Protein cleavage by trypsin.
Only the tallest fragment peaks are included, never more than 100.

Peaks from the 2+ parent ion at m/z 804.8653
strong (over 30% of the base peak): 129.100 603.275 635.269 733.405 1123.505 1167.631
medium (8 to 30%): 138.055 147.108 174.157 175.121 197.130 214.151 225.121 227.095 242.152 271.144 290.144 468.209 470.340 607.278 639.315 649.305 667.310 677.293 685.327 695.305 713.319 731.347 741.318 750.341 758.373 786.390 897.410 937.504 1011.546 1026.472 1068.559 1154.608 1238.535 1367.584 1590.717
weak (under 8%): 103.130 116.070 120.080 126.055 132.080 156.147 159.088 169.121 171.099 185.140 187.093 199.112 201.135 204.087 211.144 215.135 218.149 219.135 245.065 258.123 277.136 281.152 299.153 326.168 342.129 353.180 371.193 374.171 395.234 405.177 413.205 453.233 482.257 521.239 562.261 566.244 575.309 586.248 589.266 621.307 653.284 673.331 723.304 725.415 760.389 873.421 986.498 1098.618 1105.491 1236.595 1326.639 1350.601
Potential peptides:
- QLEDPEFFPTDDR | 99%
Mods: none | Elemental formula: C71H101N17O26 | Calculated mass: 1607.7104 Da | Share of listed intensity explained: 37% | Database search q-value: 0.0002 | Neutral mass: 1607.716 Da | Residues whose order the peaks leave open: Q1-L2, P9-T10
Peaks accounted for: y1 (175.121), y2 (290.144), y3 (405.177), y5 (603.275), y6 (750.341), y7 (897.410), y8 (1026.472), y9 (1123.505), y9++ (562.261), y10 (1238.535), y11 (1367.584), b2 (242.152), b3 (371.193), y5-NH3 (586.248), y9-H2O (1105.491), b2-NH3 (225.121), b3-H2O (353.180), b4-H2O (468.209), b5-NH3 (566.244), a2 (214.151), internal-EDP (342.129), internal-PEF (374.171), internal-PEFF (521.239), Imm-F (120.080)